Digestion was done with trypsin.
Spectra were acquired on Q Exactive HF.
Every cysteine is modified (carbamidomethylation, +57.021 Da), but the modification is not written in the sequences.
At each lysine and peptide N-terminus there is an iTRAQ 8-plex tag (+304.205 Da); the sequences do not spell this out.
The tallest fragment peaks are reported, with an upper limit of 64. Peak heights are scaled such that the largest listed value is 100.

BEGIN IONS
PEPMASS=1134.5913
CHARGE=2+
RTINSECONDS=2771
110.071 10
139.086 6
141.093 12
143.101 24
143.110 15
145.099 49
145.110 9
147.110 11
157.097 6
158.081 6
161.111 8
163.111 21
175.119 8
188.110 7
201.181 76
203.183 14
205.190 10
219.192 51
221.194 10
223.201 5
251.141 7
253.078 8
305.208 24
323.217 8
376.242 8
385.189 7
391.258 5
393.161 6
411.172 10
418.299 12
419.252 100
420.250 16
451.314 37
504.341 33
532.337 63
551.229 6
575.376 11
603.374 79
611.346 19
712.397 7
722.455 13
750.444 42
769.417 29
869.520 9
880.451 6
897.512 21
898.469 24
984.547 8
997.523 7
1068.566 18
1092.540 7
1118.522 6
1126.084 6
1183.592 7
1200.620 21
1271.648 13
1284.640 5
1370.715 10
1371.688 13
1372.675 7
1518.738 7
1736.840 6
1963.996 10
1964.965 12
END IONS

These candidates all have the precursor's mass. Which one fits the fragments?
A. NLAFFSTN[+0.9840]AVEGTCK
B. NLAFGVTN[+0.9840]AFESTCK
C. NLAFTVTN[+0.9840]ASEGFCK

Select A (NLAFFSTN[+0.9840]AVEGTCK).

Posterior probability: 99%
Marked peaks: 391.258 (a1); 419.252 (b1); 451.314 (y1); 504.341 (a2); 532.337 (b2); 575.376 (a3); 603.374 (b3); 611.346 (y2); 712.397 (y3); 750.444 (b4); 769.417 (y4); 869.520 (a5); 880.451 (y5-H2O); 897.512 (b5); 898.469 (y5); 984.547 (b6); 997.523 (y6); 1068.566 (y7); 1126.084 (prec-NH3++); 1183.592 (y8); 1200.620 (b8); 1271.648 (b9); 1284.640 (y9); 1370.715 (b10); 1371.688 (y10); 1518.738 (y11); 1736.840 (y13)